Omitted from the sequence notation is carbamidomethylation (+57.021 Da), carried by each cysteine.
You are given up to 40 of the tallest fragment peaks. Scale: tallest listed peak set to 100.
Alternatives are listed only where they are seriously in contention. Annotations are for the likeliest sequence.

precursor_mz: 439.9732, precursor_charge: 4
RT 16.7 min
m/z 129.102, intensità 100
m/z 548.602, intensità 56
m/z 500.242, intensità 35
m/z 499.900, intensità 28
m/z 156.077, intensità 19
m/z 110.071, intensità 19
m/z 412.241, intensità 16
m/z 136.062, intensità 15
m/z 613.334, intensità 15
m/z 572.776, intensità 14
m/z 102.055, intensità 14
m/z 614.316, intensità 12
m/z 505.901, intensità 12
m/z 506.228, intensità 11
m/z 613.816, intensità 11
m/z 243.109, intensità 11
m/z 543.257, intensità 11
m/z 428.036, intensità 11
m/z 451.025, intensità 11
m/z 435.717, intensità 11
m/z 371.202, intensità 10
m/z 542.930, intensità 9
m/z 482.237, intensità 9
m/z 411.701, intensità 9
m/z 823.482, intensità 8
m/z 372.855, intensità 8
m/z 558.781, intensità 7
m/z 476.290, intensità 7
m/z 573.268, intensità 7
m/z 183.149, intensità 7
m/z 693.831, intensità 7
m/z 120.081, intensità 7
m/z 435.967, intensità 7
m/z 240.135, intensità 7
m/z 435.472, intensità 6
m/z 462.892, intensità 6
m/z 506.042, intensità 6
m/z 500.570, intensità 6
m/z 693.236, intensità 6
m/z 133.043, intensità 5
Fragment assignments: y1 +H = 156.077, y2 +S = 243.109, y3 +K = 371.202, y4 +E = 500.242, y5 +L = 613.334, y7 +PL = 823.482, y7^2 = 412.241, y8^2 +K = 476.290, y10^2 +CD = 613.816, y12^3 +EC = 505.901, y13^3 +K = 548.602, y13^4 = 411.701, b9^2 = 572.776, b11^2 +LE = 693.831, b11^3 = 462.892, y4-H2O = 482.237, prec-H2O^4 = 435.472, prec-NH3^4 = 435.717, imm. E = 102.055, imm. H = 110.071, imm. C(cam) = 133.043, prec-NH3^4 13C = 435.967, y10^2 13C = 614.316
Best match: LKECCDKPLLEKSH - very strong, 99%
Molecular formula: C74H125N21O24S2 | Calculated monoisotopic mass: 1755.8648 Da | Precursor error: -0.6 ppm | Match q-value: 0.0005 | Measured neutral mass: 1755.864 Da | Residues whose order the peaks leave open: E3-C4, C5-D6, P8-L9

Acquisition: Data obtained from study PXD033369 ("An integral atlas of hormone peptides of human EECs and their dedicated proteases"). In terms of species, the sample is from Homo sapiens. Human ileum-derived organoids with doxycycline-inducible NEUROG3 were differentiated into enteroendocrine cells to study prohormone processing. CRISPR-Cas9 knockouts of hormone-processing proteases (PCSK1, PCSK2, PCSK1/PCSK2, CPE, CPB1 and others) were compared with parental and wild-type sibling clones by peptidomics of intracellular lysates and stimulated secretomes, in technical triplicates. Conditions of this sample: genotype: wild type. No digest: the peptides were measured without adding a protease. Spectra were acquired on Orbitrap Exploris 480.